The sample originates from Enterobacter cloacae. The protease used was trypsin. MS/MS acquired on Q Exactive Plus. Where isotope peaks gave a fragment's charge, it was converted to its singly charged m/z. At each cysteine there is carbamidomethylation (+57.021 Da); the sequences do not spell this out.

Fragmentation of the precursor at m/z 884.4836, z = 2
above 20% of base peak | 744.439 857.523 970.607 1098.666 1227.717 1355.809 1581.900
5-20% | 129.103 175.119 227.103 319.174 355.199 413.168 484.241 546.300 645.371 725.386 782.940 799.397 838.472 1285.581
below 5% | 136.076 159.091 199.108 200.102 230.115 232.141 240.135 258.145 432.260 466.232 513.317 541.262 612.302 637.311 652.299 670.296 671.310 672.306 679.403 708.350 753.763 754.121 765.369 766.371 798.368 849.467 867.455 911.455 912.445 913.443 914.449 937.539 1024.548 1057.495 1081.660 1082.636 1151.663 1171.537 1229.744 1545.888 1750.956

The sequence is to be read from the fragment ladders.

The precursor m/z of 884.4836 at charge 2+ translates to a neutral mass of 1766.953 Da.

y-ion series, C-terminus onward, starting at 19.018 (water plus a proton):
y1 175.119: +156.101 = R
y2 232.141: +57.022 = G
y3 319.174: +87.033 = S
y4 432.260: +113.086 = L/I
y5 546.300: +114.040 = N
y6 645.371: +99.071 = V
y7 744.439: +99.068 = V
y8 857.523: +113.084 = L/I
y9 970.607: +113.084 = L/I
y10 1098.666: +128.059 = Q
y11 1227.717: +129.051 = E
y12 1355.809: +128.092 = K
y14 1581.900: +226.091 = a gap that could be E + P
Taking the last y ion from MH+ leaves 186.06 = a gap that could be W, or A + D, or E + G

b series read N-terminus first; origin at a proton (1.007):
b? 413.168: +412.161 = a gap (residues unknown)
b? 541.262: +128.094 = K
b? 798.368: +257.106 = a gap that could be A + W, or E + Q
b? 911.455: +113.087 = L/I

Result: {186.06}{226.091}KEQLLVVNLSGR, incomplete where a mass is shown. I and L are not distinguished.

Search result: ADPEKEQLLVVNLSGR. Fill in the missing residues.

- AD: calculated 186.064, observed 186.06
- PE: calculated 226.095, observed 226.091
Total: 1766.953 Da calculated, 1766.953 Da from the precursor.

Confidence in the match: very high, 99%
Peak labels:
- y1, 175.12
- y2, 232.14
- y3, 319.17
- y4, 432.26
- y5, 546.30
- y6, 645.37
- y7, 744.44
- y8, 857.52
- y9, 970.61
- y10, 1098.67
- y11, 1227.72
- y12, 1355.81
- y14, 1581.90
- b4, 413.17
- b5, 541.26
- b7, 798.37
- b8, 911.46
- y14-17^2, 782.94
- b6-18, 652.30
- internal PE-28, 199.11
- internal PE, 227.10
- internal EK-18, 240.14
- internal EK, 258.15
- internal PEK, 355.20
- internal PEKE, 484.24
- internal PEKEQ, 612.30
- internal PEKEQL, 725.39
- b8 M+1, 912.45
- b8 M+2, 913.44
- b8 M+3, 914.45